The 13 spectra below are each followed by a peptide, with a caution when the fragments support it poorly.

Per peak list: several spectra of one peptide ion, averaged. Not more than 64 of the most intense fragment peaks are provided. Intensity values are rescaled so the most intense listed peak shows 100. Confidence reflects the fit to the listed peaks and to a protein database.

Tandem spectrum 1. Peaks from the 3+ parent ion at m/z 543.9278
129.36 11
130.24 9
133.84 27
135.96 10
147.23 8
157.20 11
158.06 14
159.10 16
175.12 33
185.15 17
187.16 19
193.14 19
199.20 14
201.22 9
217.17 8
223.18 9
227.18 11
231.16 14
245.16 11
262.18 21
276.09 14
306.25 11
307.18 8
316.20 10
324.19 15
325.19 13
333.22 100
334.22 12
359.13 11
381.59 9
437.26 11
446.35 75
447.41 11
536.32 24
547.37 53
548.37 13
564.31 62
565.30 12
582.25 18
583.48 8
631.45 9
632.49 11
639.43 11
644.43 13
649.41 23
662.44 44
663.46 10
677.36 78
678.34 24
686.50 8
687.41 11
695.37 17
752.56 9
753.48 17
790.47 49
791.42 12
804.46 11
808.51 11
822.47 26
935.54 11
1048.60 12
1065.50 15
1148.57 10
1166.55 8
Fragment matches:
* 175.12 = y1 +R
* 262.18 = y2 +S
* 333.22 = y3 +A
* 446.35 = y4 +L
* 547.37 = y5 +T
* 662.44 = y6 +D
* 822.47 = y7 +C[+57.0215]
* 935.54 = y8 +L
* 1048.60 = y9 +I
* 686.50 = y11++ +WH
* 582.25 = b4
* 695.37 = b5 +I
* 808.51 = b6 +L
* 649.41 = b10++
* 157.20 = y1-H2O
* 245.16 = y2-NH3
* 316.20 = y3-NH3
* 804.46 = y7-H2O
* 564.31 = b4-H2O
* 790.47 = b6-H2O
* 1065.50 = b8-H2O
* 1166.55 = b9-H2O
* 231.16 = a2
* 677.36 = b5-H2O or y11-H2O++
* 159.10 = imm. W
* 447.41 = y4 13C
* 548.37 = y5 13C
* 565.30 = b4-H2O 13C
* 663.46 = y6 13C
* 791.42 = b6-H2O 13C
Peptide: EEWHILC[+57.0215]DTLASR
Est. probability: 99%
Not ruled out: -
Modified residues: carbamidomethylation on C7 | Chemical formula: C70H108N20O23S | Explained intensity: 65%

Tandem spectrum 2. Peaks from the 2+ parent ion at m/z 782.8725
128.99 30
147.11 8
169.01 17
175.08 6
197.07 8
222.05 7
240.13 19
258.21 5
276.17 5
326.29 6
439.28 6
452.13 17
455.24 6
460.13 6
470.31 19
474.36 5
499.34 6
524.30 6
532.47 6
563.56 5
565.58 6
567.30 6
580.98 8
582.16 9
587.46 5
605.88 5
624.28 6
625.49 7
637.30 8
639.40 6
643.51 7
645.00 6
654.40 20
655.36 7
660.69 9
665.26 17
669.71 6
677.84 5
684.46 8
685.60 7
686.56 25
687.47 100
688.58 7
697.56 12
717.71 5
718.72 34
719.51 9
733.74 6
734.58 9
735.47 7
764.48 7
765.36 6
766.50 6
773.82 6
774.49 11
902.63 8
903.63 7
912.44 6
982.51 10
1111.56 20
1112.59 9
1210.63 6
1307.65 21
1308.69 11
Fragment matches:
* 147.11 = y1 +K
* 276.17 = y2 +E
* 439.28 = y3 +Y
* 665.26 = y5 +PE
* 766.50 = y6 +T
* 982.51 = y8 +ES
* 1111.56 = y9 +E
* 1210.63 = y10 +V
* 605.88 = y10++
* 1307.65 = y11 +P
* 654.40 = y11++
* 718.72 = y12++ +K
* 240.13 = b2-H2O
* 684.46 = a6
* 1112.59 = y9 13C
* 1308.69 = y11 13C
Peptide: EKPVEESTPEYEK
Est. probability: 99%
Not ruled out: -
Modified residues: none | Chemical formula: C68H105N15O27 | Explained intensity: 30%

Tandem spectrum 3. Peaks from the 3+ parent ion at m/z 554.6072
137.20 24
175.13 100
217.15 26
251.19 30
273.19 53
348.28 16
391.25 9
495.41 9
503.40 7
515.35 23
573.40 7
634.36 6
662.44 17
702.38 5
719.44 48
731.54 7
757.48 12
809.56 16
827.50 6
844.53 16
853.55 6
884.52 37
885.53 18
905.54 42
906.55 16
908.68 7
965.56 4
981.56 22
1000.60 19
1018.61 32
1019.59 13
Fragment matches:
* 175.13 = y1 +R
* 515.35 = y4 +QDP
* 662.44 = y5 +F
* 719.44 = y6 +G
* 905.54 = y8 +SV
* 1018.61 = y9 +L
* 757.48 = b6
* 844.53 = b7 +S
* 1000.60 = b9 +VG
* 702.38 = y6-NH3
* 906.55 = y8 13C
* 1019.59 = y9 13C
Peptide: DFFPHLSVGFQDPR
Est. probability: 99%
Not ruled out: -
Modified residues: none | Chemical formula: C78H108N20O21 | Explained intensity: 53%

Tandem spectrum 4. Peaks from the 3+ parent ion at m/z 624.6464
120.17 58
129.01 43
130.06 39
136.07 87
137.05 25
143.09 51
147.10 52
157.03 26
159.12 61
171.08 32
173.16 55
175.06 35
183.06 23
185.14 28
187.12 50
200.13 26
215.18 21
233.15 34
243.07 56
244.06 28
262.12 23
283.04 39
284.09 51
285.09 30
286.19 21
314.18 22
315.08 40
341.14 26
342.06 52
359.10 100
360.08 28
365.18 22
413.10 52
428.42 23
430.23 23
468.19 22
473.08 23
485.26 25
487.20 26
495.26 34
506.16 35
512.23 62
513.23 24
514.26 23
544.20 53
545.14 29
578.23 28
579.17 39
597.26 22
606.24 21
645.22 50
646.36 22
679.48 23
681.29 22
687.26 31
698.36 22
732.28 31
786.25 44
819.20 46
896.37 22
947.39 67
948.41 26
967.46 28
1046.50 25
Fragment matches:
* 147.10 = y1 +K
* 262.12 = y2 +D
* 359.10 = y3 +P
* 430.23 = y4 +A
* 487.20 = y5 +G
* 544.20 = y6 +G
* 645.22 = y7 +T
* 732.28 = y8 +S
* 819.20 = y9 +S
* 947.39 = y11 +GA
* 1046.50 = y12 +V
* 171.08 = b2 +AV
* 413.10 = b4 +NQ
* 512.23 = b5 +V
* 698.36 = b6 +W
* 129.01 = y1-H2O
* 341.14 = y3-H2O
* 143.09 = a2
* 681.29 = b6-NH3 or y14++
* 159.12 = imm. W
* 360.08 = y3 13C
* 513.23 = b5 13C
* 646.36 = y7 13C
* 948.41 = y11 13C
Peptide: AVNQVWQVGASSTGGAPDK
Est. probability: 99%
Not ruled out: -
Modified residues: none | Chemical formula: C80H126N24O28 | Explained intensity: 42%

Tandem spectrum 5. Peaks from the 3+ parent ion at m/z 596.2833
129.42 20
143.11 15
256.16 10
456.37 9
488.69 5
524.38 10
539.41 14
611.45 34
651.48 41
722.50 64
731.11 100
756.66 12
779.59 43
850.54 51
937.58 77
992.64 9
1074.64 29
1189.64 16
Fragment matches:
* 651.48 = y5
* 722.50 = y6 +A
* 850.54 = y7 +Q
* 937.58 = y8 +S
* 1074.64 = y9 +H
* 1189.64 = y10 +D
* 731.11 = y13++ +AEA
* 143.11 = b2 +AA
* 524.38 = b11-H2O++
Peptide: AAPSAEADHSQALESFR
Est. probability: 99%
Not ruled out: -
Modified residues: none | Chemical formula: C75H115N23O28 | Explained intensity: 72%

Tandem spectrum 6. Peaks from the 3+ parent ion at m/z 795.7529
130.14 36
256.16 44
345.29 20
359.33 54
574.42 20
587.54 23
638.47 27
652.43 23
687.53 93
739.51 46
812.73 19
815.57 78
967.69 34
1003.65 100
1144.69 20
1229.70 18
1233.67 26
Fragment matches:
* 359.33 = y3 +AIR
* 687.53 = y6 +NIT
* 815.57 = y7 +Q
* 1003.65 = y9 +ST
* 638.47 = y17+++
* 587.54 = b6
* 812.73 = b8 +KP
* 1229.70 = y11-NH3
* 256.16 = b3-H2O
Peptide: DASLSLKPVPMDQSTQNITAIR
Est. probability: 90%
Not ruled out: -
Modified residues: none | Chemical formula: C101H173N29O35S | Explained intensity: 67%

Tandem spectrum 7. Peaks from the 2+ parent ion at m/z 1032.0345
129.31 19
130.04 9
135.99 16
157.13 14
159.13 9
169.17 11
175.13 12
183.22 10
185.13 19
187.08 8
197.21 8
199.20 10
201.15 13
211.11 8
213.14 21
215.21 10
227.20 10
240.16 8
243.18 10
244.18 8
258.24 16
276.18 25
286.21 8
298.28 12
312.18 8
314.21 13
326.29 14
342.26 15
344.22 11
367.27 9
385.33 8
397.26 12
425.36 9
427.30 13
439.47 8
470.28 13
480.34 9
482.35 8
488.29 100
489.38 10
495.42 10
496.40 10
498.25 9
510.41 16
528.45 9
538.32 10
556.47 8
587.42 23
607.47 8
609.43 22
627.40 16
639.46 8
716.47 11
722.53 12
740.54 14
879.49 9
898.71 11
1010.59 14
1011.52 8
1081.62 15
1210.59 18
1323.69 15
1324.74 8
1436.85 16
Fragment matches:
* 276.18 = y2 +EK
* 488.29 = y4 +PD
* 587.42 = y5 +V
* 716.47 = y6 +E
* 879.49 = y7 +Y
* 1010.59 = y8 +M
* 1081.62 = y9 +A
* 1210.59 = y10 +E
* 1323.69 = y11 +L
* 1436.85 = y12 +L
* 185.13 = b2 +AI
* 298.28 = b3 +L
* 427.30 = b4 +E
* 528.45 = b5 +T
* 627.40 = b6 +V
* 740.54 = b7 +L
* 258.24 = y2-H2O
* 470.28 = y4-H2O
* 510.41 = b5-H2O
* 609.43 = b6-H2O
* 722.53 = b7-H2O
* 157.13 = a2
* 489.38 = y4 13C
* 1011.52 = y8 13C
* 1324.74 = y11 13C
Peptide: AILETVLLEAMYEVPDEK
Est. probability: 99%
Not ruled out: -
Modified residues: none | Chemical formula: C93H151N19O31S | Explained intensity: 53%

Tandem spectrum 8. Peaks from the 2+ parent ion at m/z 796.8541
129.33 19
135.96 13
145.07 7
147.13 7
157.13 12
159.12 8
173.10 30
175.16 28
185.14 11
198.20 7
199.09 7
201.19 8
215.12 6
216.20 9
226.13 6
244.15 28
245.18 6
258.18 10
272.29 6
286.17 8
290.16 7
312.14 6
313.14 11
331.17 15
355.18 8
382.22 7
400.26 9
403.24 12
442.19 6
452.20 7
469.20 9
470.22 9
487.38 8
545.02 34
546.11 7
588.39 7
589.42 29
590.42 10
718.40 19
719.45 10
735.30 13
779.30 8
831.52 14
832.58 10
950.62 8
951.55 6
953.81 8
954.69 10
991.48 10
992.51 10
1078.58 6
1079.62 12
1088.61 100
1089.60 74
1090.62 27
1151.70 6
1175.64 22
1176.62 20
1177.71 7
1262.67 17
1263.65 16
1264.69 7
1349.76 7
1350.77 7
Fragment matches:
* 175.16 = y1 +R
* 290.16 = y2 +D
* 403.24 = y3 +L
* 589.42 = y4 +W
* 718.40 = y5 +E
* 831.52 = y6 +L
* 991.48 = y7 +C[+57.0215]
* 1088.61 = y8 +P
* 545.02 = y8++
* 1175.64 = y9 +S
* 588.39 = y9++
* 1262.67 = y10 +S
* 1349.76 = y11 +S
* 173.10 = b2 +DG
* 244.15 = b3 +A
* 331.17 = b4 +S
* 157.13 = y1-H2O
* 272.29 = y2-H2O
* 226.13 = b3-H2O
* 313.14 = b4-H2O
* 400.26 = b5-H2O
* 145.07 = a2
* 216.20 = a3
* 159.12 = imm. W
* 590.42 = y4 13C
* 719.45 = y5 13C
* 1089.60 = y8 13C
* 1176.62 = y9 13C
* 1263.65 = y10 13C
* 1350.77 = y11 13C
Peptide: DGASSSPC[+57.0215]LEWLDR
Est. probability: 99%
Not ruled out: -
Modified residues: carbamidomethylation on C8 | Chemical formula: C66H101N19O25S | Explained intensity: 66%

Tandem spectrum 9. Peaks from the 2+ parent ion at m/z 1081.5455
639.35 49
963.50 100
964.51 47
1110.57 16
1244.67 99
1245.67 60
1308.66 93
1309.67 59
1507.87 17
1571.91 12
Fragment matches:
* 963.50 = y9
* 1110.57 = y10 +M[+15.9949]
* 1308.66 = y12 +PT
* 964.51 = y9 13C
* 1309.67 = y12 13C
Peptide: DVYTLDFPTM[+15.9949]PIDGPPVIR
Est. probability: 60%
Not ruled out: -

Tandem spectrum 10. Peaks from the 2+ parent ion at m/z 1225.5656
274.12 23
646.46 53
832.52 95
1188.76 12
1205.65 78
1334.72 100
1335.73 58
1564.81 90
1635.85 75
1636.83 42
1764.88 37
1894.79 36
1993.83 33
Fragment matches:
* 646.46 = y6
* 832.52 = y8 +DA
* 1205.65 = y11 +ELM
* 1334.72 = y12 +E
* 1564.81 = y14 +TE
* 1635.85 = y15 +A
* 1764.88 = y16 +E
* 1188.76 = y11-NH3
* 1335.73 = y12 13C
* 1636.83 = y15 13C
Peptide: ATDGIVEEATEEELMDATALADR
Est. probability: 90%
Not ruled out: -
Modified residues: none | Chemical formula: C100H164N26O43S | Explained intensity: 87%

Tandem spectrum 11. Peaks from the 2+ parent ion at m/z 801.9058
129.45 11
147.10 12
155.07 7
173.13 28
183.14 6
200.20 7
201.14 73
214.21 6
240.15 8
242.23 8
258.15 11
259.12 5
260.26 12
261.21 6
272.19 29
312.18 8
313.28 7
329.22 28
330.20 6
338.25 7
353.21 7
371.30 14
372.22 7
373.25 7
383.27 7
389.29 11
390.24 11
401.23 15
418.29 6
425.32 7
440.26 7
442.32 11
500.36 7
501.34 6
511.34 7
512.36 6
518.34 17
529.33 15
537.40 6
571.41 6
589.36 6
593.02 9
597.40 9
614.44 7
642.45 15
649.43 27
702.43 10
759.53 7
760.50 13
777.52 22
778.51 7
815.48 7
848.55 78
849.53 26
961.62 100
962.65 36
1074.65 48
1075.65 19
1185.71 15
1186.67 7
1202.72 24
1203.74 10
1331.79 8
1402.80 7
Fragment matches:
* 147.10 = y1 +K
* 260.26 = y2 +L
* 389.29 = y3 +E
* 518.34 = y4 +E
* 649.43 = y5 +M
* 777.52 = y6 +Q
* 848.55 = y7 +A
* 961.62 = y8 +L
* 1074.65 = y9 +I
* 1202.72 = y10 +Q
* 1331.79 = y11 +E
* 1402.80 = y12 +A
* 201.14 = b2 +AE
* 272.19 = b3 +A
* 401.23 = b4 +E
* 529.33 = b5 +Q
* 642.45 = b6 +I
* 242.23 = y2-H2O
* 371.30 = y3-H2O
* 500.36 = y4-H2O
* 759.53 = y6-H2O
* 760.50 = y6-NH3
* 1185.71 = y10-NH3
* 593.02 = y10-H2O++
* 183.14 = b2-H2O
* 383.27 = b4-H2O
* 511.34 = b5-H2O
* 173.13 = a2
* 614.44 = a6
* 778.51 = y6 13C
* 849.53 = y7 13C
* 962.65 = y8 13C
* 1075.65 = y9 13C
* 1203.74 = y10 13C
Peptide: AEAEQILAQMEELK
Est. probability: 99%
Not ruled out: -
Modified residues: none | Chemical formula: C68H115N17O25S | Explained intensity: 75%

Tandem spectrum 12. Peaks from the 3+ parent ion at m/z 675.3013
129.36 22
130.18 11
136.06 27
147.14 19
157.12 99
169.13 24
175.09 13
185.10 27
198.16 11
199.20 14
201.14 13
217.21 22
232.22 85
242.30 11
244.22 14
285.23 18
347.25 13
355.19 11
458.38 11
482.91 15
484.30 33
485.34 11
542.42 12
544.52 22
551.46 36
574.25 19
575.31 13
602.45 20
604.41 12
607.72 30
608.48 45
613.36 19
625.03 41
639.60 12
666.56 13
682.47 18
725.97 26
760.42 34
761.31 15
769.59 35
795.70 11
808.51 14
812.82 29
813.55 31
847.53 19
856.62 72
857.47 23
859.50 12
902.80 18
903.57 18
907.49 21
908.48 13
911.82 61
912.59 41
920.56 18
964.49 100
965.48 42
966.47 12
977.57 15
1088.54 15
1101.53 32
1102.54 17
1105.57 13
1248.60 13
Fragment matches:
* 175.09 = y1 +R
* 232.22 = y2 +G
* 347.25 = y3 +D
* 484.30 = y4 +H
* 613.36 = y5 +E
* 760.42 = y6 +F
* 907.49 = y7 +F
* 964.49 = y8 +G
* 482.91 = y8++
* 1101.53 = y9 +H
* 551.46 = y9++
* 1248.60 = y10 +F
* 625.03 = y10++
* 682.47 = y11++ +D
* 725.97 = y12++ +S
* 769.59 = y13++ +S
* 812.82 = y14++ +S
* 856.62 = y15++ +S
* 920.56 = y16++ +Q
* 185.10 = b2 +AI
* 574.25 = b6
* 847.53 = y15-H2O++
* 285.23 = a3
* 157.12 = y1-H2O or a2
* 542.42 = y9-H2O++ or y14+++
* 485.34 = y4 13C
* 761.31 = y6 13C
* 908.48 = y7 13C
* 965.48 = y8 13C
* 1102.54 = y9 13C
Peptide: AIQSSSSDFHGFFEHDGR
Est. probability: 99%
Not ruled out: -
Modified residues: none | Chemical formula: C88H122N26O30 | Explained intensity: 59%

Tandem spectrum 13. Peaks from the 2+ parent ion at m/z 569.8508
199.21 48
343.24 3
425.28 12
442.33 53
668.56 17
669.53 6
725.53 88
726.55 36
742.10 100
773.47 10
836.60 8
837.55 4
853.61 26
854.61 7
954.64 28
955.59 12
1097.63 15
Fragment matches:
* 442.33 = y4
* 668.56 = y6 +II
* 725.53 = y7 +G
* 853.61 = y8 +Q
* 954.64 = y9 +T
* 425.28 = y4-NH3
* 836.60 = y8-NH3
* 726.55 = y7 13C
* 854.61 = y8 13C
* 955.59 = y9 13C
Peptide: AITQGIIPAVR
Est. probability: 99%
Not ruled out: -
Modified residues: none | Chemical formula: C51H91N15O14 | Explained intensity: 61%

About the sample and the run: Organism(s): Zea mays. The fragments were produced by HCD. Low-resolution MS/MS; allow 0.5 m/z on fragment masses.